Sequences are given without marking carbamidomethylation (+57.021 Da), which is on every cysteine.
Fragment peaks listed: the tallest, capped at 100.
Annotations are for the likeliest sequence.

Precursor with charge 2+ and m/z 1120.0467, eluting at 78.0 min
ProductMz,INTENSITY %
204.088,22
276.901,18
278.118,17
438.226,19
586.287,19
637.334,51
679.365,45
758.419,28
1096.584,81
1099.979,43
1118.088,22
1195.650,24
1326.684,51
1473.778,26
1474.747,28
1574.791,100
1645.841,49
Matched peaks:
438.226,y3 +YQK
637.334,y5 +AQ
1096.584,y9
1195.650,y10 +V
1326.684,y11 +M
1473.778,y12 +F
1574.791,y13 +T
1645.841,y14 +A
278.118,b3 +GYG
ID: GYGSTQATFMVFQALAQYQK
Probability: 90%
Modified residues: none
Theoretical neutral mass: 2238.0779 Da
Precursor mass error: +0.4 ppm
Bonds covered: 9 of 19
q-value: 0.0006
Measured neutral mass: 2238.079 Da
Termini: one end was not made by the enzyme

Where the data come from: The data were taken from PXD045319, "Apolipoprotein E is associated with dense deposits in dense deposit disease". Taxon: Homo sapiens. The sample: material: laser-microdissected glomeruli (FFPE kidney biopsy); clinical group: C3 glomerulonephritis. Peptides were generated by digestion with trypsin.